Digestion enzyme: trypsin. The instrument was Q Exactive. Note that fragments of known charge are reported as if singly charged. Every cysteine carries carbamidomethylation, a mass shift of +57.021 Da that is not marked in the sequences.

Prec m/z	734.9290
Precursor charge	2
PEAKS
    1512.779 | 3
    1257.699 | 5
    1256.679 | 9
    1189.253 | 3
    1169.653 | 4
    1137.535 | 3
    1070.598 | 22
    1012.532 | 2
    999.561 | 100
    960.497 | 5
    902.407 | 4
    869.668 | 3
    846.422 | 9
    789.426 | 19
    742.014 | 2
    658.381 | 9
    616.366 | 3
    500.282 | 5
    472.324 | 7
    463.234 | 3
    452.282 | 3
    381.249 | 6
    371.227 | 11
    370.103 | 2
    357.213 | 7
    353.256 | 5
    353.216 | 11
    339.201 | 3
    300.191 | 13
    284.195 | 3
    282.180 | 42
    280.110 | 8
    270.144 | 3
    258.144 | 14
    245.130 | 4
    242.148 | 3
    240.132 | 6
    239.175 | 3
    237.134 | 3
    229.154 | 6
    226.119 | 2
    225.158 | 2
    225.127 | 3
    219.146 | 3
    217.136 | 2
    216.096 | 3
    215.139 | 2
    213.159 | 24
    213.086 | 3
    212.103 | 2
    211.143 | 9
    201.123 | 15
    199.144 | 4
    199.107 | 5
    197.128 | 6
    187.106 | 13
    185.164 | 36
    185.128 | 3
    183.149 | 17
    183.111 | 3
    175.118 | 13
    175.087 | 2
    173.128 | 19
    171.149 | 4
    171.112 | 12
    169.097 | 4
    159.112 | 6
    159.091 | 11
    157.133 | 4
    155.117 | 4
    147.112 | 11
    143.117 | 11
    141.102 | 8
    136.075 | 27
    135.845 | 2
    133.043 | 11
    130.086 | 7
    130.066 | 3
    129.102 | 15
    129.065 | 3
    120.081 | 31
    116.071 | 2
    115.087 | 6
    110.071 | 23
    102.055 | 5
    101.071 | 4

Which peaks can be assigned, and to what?
102.06 imm E, 175.12 y1, 185.16 a2, 213.16 b2, 240.13 internal-SVA-H2O, 258.14 internal-SVA, 282.18 b3-H2O, 300.19 b3, 371.23 internal-LSVA, 381.25 b4-H2O, 452.28 b5-H2O, 472.32 y4, 500.28 y9++, 658.38 y6, 789.43 y7, 999.56 y9, 1070.60 y10, 1169.65 y11, 1256.68 y12

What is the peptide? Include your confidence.
VLSVAPLMGEAIIR (99%)